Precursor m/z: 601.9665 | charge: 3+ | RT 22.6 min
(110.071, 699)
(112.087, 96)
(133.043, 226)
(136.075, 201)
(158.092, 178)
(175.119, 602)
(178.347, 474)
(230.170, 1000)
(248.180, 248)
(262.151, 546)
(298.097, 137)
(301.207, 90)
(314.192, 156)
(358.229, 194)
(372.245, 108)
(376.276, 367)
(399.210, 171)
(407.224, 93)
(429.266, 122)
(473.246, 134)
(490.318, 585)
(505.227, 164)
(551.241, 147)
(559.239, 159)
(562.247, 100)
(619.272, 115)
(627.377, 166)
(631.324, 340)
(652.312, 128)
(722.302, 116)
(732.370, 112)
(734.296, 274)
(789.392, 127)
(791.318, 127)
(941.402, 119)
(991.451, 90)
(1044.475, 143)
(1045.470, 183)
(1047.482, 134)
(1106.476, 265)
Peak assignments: {"376.28": "y1 +K(+229.16)", "490.32": "y2 +N", "627.38": "y3 +H", "314.19": "y3^2+", "407.22": "y5^2+ +DA", "358.23": "b1 +(+229.16)-Q", "429.27": "b2 +A", "631.32": "b4 +SD", "732.37": "b5 +T", "789.39": "b6 +G", "991.45": "b8 +SN(+0.98)", "1106.48": "b9 +D", "110.07": "imm. H", "230.17": "whole tag"}
Suggested sequence: (+229.16)-QASDTGSN(+0.98)DAHNK(+229.16)
Probability: 98%
Runners-up: nothing close
Chemical formula: C67[13C]8H120N20[15N]2O29
Calculated mass: 1802.8801 Da
Intensity explained: 46%
Cleavages seen: 10 of 12
Observed mass: 1802.878 Da
Residues the ladder does not order: S3-D4, S7-N8

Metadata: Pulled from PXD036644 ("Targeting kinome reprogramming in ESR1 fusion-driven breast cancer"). The study's record names Homo sapiens and Mus musculus. The protease used was trypsin. Spectra were recorded on LTQ Orbitrap using HCD fragmentation.